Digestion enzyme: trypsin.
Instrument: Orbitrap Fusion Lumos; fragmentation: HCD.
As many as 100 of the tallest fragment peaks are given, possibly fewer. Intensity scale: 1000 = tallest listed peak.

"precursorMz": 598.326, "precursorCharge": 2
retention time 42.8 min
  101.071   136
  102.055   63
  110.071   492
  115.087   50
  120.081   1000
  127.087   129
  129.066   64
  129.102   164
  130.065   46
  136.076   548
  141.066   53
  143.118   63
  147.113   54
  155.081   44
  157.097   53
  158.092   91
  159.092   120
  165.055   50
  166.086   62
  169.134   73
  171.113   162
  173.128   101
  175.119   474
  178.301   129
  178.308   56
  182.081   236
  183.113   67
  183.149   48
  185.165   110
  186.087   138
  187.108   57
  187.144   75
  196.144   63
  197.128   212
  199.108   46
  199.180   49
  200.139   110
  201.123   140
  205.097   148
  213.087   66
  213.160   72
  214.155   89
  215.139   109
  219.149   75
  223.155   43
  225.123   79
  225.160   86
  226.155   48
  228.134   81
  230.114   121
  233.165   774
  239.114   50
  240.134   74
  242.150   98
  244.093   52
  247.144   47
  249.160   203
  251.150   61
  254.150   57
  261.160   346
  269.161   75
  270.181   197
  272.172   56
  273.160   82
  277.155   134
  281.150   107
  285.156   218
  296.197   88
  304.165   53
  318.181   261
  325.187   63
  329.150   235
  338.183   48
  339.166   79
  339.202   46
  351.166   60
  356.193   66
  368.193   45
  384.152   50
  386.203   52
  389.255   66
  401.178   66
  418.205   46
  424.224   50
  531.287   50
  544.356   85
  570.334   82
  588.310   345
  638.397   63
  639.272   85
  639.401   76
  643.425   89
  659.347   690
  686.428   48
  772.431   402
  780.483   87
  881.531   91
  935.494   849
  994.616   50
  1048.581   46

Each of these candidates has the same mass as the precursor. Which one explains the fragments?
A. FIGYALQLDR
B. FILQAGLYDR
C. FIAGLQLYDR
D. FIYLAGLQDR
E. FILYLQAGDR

D
Ion matches (b and y): 6 for A, 4 for B, 4 for C, 10 for D and 6 for E.

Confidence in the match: 99%
Ions assigned: 101.071 is immonium Q; 120.081 is immonium F; 129.066 is int. AG; 136.076 is immonium Y; 143.118 is int. GL-28; 158.092 is y(1)-17; 171.113 is int. GL; 175.119 is y(1); 214.155 is int. LQ-28; 233.165 is a(2); 242.150 is int. LQ; 244.093 is int. QD; 249.160 is int. IY-28; 261.160 is b(2); 277.155 is int. IY; 401.178 is y(3)-17; 418.205 is y(3); 424.224 is b(3); 531.287 is y(4); 588.310 is y(5); 659.347 is y(6); 772.431 is y(7); 935.494 is y(8); 1048.581 is y(9)